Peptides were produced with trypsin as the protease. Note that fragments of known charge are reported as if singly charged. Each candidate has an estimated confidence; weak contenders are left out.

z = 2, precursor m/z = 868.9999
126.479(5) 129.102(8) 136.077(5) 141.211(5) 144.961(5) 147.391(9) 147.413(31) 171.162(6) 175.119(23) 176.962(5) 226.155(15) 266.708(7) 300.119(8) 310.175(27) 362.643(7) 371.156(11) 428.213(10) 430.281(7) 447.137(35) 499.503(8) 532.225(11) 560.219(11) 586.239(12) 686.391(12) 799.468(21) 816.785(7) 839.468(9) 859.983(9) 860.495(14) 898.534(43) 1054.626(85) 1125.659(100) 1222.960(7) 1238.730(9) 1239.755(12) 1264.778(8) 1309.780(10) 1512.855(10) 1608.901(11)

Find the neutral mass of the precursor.
1735.985 Da, calculated as (m/z − 1.00728) × 2.

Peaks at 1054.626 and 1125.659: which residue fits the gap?
The residue matching the gap of 71.033 is alanine (A), residue mass 71.037.

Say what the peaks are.
y_1 (175.119); y_6 (686.391); y_7 (799.468); y_8 (898.534); y_10 (1054.626); y_11 (1125.659); y_12 (1238.730); y_13 (1309.780); y_16 (1608.901); b_2 (226.155); b_4 (428.213); b_9 (839.468); precursor-H2O²⁺ (859.983); precursor-NH3²⁺ (860.495); internal PSD (300.119); internal PSDA (371.156)

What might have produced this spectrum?
KPSDALAGVVLAPTLER
Confidence: confident, 99%

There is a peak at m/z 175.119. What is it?
m/z 175.119 represents y_1, namely the last residue (R), charge 1+.

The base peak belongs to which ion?
The ion at m/z 1125.659 is y_11, corresponding to the last 11 residues (AGVVLAPTLER), charge 1+.